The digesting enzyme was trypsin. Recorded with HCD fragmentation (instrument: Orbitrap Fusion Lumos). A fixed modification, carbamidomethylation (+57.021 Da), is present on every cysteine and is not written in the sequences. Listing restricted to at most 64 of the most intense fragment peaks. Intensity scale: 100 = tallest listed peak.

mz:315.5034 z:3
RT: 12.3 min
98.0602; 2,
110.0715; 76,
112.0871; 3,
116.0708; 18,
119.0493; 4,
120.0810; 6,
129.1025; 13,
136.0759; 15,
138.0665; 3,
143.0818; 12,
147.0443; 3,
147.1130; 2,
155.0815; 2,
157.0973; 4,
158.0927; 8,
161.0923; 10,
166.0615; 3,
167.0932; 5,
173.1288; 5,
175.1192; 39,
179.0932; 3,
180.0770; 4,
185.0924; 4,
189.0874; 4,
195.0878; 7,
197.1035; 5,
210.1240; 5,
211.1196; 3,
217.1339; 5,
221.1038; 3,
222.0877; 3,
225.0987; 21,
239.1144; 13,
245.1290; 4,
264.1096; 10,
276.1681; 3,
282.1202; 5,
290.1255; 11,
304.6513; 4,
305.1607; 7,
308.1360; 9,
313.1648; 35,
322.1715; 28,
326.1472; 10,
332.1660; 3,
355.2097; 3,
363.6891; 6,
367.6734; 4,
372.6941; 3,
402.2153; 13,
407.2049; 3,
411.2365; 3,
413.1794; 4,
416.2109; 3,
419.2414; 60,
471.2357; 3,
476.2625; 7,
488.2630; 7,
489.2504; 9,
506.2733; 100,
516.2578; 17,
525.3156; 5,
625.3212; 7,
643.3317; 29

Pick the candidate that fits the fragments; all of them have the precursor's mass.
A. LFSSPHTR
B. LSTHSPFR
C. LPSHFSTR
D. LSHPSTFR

B (LSTHSPFR). Matched fragment ions of the b and y series: 3 for A, 8 for B, 3 for C and 3 for D.

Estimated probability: 99%
Fragment matches: 110.0715: imm H, 112.0871: imm R-NH3, 120.0810: imm F, 157.0973: SP-CO internal, 158.0927: y1-NH3, 161.0923: ST-CO internal, 173.1288: a2, 175.1192: y1, 185.0924: SP internal, 189.0874: ST internal, 197.1035: HS-CO internal, 210.1240: y3++, 211.1196: TH-CO internal, 221.1038: TH-H2O internal, 225.0987: HS internal, 239.1144: TH internal, 245.1290: y4-NH3++, 305.1607: y2-NH3, 308.1360: STH-H2O internal, 313.1648: y5-H2O++, 322.1715: y5++, 326.1472: STH internal, 363.6891: y6-H2O++, 372.6941: y6++, 402.2153: y3-NH3, 407.2049: y7-H2O++, 413.1794: STHS internal, 416.2109: y7++, 419.2414: y3, 488.2630: y4-H2O, 489.2504: y4-NH3, 506.2733: y4, 625.3212: y5-H2O, 643.3317: y5